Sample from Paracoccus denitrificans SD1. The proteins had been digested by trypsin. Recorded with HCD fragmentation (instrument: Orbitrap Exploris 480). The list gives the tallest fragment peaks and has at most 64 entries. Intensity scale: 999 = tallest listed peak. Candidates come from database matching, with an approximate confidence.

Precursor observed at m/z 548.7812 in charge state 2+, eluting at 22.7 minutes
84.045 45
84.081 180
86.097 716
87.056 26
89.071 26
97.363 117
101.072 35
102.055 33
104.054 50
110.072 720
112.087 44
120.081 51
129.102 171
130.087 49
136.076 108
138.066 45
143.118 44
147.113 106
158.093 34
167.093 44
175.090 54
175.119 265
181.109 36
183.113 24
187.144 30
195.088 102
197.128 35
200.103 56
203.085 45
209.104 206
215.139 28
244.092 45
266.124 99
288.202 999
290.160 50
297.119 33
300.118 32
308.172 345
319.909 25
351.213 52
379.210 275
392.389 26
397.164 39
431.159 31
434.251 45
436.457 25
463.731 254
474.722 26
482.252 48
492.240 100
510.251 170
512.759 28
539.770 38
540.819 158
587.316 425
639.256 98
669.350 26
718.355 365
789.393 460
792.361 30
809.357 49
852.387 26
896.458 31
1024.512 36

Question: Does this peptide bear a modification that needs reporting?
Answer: No, nothing to report.

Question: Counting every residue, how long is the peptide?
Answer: 10 residues in total.

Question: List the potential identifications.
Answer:
- LGHAMPSDIR (0.99)

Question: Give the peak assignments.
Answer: 86.097 Imm-L/I | 104.054 Imm-M | 110.072 Imm-H | 112.087 Imm-R-NH3 | 143.118 a2+ | 158.093 y1-NH3+ | 167.093 internal GH-CO | 175.090 internal AM-CO | 175.119 y1+ | 181.109 internal HA-CO | 195.088 internal GH | 203.085 internal AM | 209.104 internal HA | 266.124 internal GHA | 288.202 y2+ | 290.160 b3-H2O+ | 300.118 internal PSD | 308.172 b3+ | 351.213 a4+ | 379.210 b4+ | 397.164 internal GHAM | 431.159 internal MPSD | 463.731 y8++ | 482.252 a5+ | 492.240 y9++ | 510.251 b5+ | 587.316 y5+ | 718.355 y6+ | 789.393 y7+ | 809.357 b8+

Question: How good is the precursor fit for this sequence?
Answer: The error is -1.5 ppm relative to the theoretical m/z of 548.7820.

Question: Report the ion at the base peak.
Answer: The peak at m/z 288.202 is y2+: the last 2 residues (IR), charge 1+.

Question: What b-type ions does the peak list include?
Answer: b3, b4, b5 and b8.